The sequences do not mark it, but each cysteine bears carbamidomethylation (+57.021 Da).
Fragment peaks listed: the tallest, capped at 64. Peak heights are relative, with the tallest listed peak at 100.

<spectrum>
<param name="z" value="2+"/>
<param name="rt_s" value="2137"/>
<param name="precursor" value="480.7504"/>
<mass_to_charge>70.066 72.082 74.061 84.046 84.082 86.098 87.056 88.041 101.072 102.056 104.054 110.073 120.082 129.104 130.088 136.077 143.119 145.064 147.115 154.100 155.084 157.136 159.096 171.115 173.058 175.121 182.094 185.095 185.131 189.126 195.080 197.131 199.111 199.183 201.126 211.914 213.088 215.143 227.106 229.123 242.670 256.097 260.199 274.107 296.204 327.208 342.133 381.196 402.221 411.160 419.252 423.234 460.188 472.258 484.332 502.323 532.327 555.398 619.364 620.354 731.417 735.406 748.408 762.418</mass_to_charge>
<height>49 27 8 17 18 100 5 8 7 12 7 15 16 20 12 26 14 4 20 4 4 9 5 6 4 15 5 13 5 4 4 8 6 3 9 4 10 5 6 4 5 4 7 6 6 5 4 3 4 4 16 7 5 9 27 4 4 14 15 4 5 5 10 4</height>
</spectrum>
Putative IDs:
* DPESLPFR [0.80]
Observed mass: 959.486 Da
Annotated peaks:
| m/z | ion |
|---|---|
| 70.066 | imm(P) |
| 84.046 | imm(E-H2O) |
| 86.098 | imm(L/I) |
| 88.041 | a1 |
| 102.056 | imm(E) |
| 120.082 | imm(F) |
| 175.121 | y1 |
| 185.095 | a2 |
| 195.080 | b2-H2O |
| 213.088 | b2 |
| 342.133 | b3 |
| 402.221 | y3-NH3 |
| 411.160 | b4-H2O |
| 423.234 | y7²⁺ |
| 532.327 | y4 |
| 619.364 | y5 |
| 748.408 | y6 |

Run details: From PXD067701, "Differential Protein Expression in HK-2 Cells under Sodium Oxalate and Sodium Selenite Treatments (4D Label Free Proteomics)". The sample is from Homo sapiens. Conditions of this sample: strain: HK-2; material: cells; treatment: sodium oxalate. Protease used: trypsin. Note that the data were acquired on Q Exactive with HCD fragmentation.